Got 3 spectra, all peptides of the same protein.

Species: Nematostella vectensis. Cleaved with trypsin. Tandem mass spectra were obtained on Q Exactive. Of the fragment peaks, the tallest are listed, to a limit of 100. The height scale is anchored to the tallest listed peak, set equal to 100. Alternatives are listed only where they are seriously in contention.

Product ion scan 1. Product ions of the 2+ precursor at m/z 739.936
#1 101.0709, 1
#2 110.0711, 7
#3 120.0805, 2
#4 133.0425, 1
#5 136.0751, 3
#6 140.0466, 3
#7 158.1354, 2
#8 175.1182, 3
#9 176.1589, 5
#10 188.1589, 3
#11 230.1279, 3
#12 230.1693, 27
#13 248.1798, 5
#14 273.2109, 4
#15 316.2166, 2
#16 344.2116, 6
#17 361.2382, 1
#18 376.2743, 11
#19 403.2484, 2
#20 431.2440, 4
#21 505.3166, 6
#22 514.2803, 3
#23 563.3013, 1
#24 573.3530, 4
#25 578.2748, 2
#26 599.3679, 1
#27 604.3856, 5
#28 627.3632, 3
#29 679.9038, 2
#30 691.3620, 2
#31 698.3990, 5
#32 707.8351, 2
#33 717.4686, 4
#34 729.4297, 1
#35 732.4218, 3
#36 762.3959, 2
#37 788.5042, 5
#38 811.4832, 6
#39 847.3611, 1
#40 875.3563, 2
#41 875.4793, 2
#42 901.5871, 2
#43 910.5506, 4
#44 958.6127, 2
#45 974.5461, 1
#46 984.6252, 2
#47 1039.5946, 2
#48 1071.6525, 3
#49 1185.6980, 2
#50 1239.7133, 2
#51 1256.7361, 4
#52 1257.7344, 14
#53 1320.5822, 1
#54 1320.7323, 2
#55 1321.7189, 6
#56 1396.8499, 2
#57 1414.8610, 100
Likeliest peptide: (+229.16)-NSM(+15.99)IALVEK(+229.16)
Chance of being right: 99%
Identified fragments: 230.1693 (whole tag); 376.2743 (y1); 505.3166 (y2); 344.2116 (b1); 811.4832 (b6-CH4SO); 698.3990 (b5-CH4SO); 788.5042 (y5); 604.3856 (y3); 717.4686 (y4); 910.5506 (b7-CH4SO); 431.2440 (b2); 514.2803 (b3-CH4SO); 627.3632 (b4-CH4SO); 1071.6525 (y8-CH4SO); 403.2484 (a2); 901.5871 (y6); 984.6252 (y7-CH4SO); 1039.5946 (b8-CH4SO); 316.2166 (a1); 875.4793 (b6); 578.2748 (b3); 762.3959 (b5); 691.3620 (b4); 974.5461 (b7)

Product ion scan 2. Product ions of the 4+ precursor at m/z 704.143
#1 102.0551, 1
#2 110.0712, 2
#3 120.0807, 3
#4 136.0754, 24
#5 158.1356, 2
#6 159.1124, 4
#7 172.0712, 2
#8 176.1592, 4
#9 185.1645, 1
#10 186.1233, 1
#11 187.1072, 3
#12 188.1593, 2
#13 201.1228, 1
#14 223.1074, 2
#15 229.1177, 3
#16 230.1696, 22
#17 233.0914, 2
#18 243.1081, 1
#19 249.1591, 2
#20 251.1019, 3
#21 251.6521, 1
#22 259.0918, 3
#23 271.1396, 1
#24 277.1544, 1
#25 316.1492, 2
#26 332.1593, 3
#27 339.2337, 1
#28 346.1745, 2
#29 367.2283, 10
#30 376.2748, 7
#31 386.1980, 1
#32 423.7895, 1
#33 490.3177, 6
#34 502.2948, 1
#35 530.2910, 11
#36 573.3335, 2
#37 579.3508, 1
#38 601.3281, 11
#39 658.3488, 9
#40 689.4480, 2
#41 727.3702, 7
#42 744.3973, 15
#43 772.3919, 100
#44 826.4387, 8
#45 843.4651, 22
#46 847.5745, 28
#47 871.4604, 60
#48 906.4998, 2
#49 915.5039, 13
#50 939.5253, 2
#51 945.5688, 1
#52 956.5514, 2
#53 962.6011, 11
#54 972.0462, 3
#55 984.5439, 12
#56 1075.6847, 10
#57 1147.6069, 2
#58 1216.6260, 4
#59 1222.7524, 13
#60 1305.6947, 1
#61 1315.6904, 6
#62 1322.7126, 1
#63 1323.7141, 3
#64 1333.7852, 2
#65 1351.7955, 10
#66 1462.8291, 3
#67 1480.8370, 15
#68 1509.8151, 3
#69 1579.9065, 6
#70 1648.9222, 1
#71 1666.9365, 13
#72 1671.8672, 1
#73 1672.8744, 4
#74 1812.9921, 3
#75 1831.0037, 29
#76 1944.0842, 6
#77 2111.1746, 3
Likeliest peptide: (+229.16)-HYAGNVIYSVEEFLDK(+229.16)NK(+229.16)
Chance of being right: 99%
Identified fragments: 772.3919 (b5); 871.4604 (b6); 847.5745 (y3); 136.0754 (immonium Y); 843.4651 (a6); 230.1696 (whole tag); 1480.8370 (y8); 744.3973 (a5); 1666.9365 (y10); 915.5039 (y11²⁺); 1222.7524 (y6); 984.5439 (b7); 601.3281 (b3); 530.2910 (b2); 962.6011 (y4); 367.2283 (b1); 1351.7955 (y7); 1075.6847 (y5); 658.3488 (b4); 376.2748 (y1); 1579.9065 (y9); 1315.6904 (b10-H2O); 490.3177 (y2); 159.1124 (internal-SV-CO); 1216.6260 (b9-H2O); 1462.8291 (y8-H2O); 120.0807 (immonium F); 251.1019 (internal-YS); 972.0462 (y12²⁺); 187.1072 (internal-SV); 259.0918 (internal-EE); 229.1177 (internal-VE); 249.1591 (internal-IY-CO); 233.0914 (internal-YS-H2O); 1333.7852 (y7-H2O); 956.5514 (a7); 573.3335 (a3); 223.1074 (internal-YS-CO); 906.4998 (y11-H2O²⁺); 1147.6069 (b8); 316.1492 (internal-SVE); 110.0712 (immonium H); 172.0712 (internal-GN); 945.5688 (y4-NH3); 201.1228 (internal-VE-CO); 1648.9222 (y10-H2O); 277.1544 (internal-IY); 243.1081 (internal-AGN); 271.1396 (internal-GNV); 339.2337 (a1); 102.0551 (immonium E); 502.2948 (a2)

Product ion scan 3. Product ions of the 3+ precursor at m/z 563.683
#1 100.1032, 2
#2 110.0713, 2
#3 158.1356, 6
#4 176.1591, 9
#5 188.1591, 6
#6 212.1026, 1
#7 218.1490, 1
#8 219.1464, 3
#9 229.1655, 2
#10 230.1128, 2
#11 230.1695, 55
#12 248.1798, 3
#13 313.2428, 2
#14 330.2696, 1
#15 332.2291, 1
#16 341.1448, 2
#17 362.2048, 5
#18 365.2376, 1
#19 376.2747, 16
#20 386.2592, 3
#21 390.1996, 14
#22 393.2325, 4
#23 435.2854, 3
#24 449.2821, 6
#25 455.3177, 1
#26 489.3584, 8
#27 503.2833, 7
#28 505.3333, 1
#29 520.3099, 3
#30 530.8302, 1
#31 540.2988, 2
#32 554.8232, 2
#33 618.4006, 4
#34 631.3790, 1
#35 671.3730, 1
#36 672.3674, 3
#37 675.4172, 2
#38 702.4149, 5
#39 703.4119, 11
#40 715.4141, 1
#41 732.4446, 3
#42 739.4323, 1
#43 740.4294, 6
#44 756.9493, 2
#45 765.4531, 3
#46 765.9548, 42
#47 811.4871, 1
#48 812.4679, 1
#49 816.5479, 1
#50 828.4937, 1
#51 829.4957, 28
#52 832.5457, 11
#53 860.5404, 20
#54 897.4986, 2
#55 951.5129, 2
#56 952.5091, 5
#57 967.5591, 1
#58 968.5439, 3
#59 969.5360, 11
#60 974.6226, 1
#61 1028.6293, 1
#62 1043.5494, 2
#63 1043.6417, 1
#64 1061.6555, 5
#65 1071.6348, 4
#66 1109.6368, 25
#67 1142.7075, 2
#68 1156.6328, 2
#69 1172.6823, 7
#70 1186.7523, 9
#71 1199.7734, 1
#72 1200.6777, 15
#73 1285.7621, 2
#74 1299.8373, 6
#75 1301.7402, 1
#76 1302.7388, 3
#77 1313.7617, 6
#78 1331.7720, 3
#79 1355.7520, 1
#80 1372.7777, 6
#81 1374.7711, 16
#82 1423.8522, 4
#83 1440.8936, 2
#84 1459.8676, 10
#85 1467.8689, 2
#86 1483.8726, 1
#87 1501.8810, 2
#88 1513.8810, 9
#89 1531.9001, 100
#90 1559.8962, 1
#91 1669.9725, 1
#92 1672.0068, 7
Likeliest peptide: (+229.16)-C(+57.02)IK(+229.16)PNEIK(+229.16)
Chance of being right: 99%
Identified fragments: 230.1695 (whole tag); 829.4957 (y5); 860.5404 (b3); 376.2747 (y1); 1200.6777 (b6); 390.1996 (b1); 832.5457 (a3); 1186.7523 (y6); 489.3584 (y2); 1172.6823 (a6); 503.2833 (b2); 1299.8373 (y7); 1313.7617 (b7); 362.2048 (a1); 1071.6348 (b5); 618.4006 (y3); 732.4446 (y4); 1285.7621 (a7); 341.1448 (internal-PNE); 715.4141 (y4-NH3); 1043.6417 (a5); 811.4871 (y5-H2O); 812.4679 (y5-NH3)

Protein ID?
Uncharacterized protein (NEMVEDRAFT_v1g91061, A7RRW9).

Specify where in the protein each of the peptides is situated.
HYAGNVIYSVEEFLDKNK (510-527), NSMIALVEK (573-581), CIKPNEIK (592-599).

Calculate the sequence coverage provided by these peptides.
Covered residues: 35/1001 (3%).